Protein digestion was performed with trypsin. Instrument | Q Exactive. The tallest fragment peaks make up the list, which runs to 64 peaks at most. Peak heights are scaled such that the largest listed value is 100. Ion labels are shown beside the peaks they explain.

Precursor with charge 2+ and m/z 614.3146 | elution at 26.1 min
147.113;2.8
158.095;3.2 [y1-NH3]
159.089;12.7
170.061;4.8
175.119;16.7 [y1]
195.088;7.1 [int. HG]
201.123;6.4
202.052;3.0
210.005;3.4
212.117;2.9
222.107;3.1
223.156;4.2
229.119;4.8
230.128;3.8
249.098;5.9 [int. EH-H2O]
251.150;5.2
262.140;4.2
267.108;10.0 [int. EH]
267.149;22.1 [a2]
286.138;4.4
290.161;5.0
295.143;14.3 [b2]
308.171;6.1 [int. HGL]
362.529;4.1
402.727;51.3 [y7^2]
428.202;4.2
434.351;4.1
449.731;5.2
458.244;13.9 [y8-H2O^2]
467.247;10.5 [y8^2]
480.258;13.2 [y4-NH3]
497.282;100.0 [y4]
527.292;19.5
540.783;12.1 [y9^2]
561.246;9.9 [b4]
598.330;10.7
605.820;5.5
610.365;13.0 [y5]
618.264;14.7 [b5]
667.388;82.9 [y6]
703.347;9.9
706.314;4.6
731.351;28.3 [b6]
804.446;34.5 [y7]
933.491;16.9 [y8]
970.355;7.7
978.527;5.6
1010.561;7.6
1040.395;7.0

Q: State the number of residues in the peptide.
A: Length: 10 residues.

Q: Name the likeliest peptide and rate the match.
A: {"FFEHGLPPQR": "99%"}

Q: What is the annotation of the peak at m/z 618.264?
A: Ion b5 is the peak at m/z 618.264: the first 5 residues (FFEHG), charge 1+.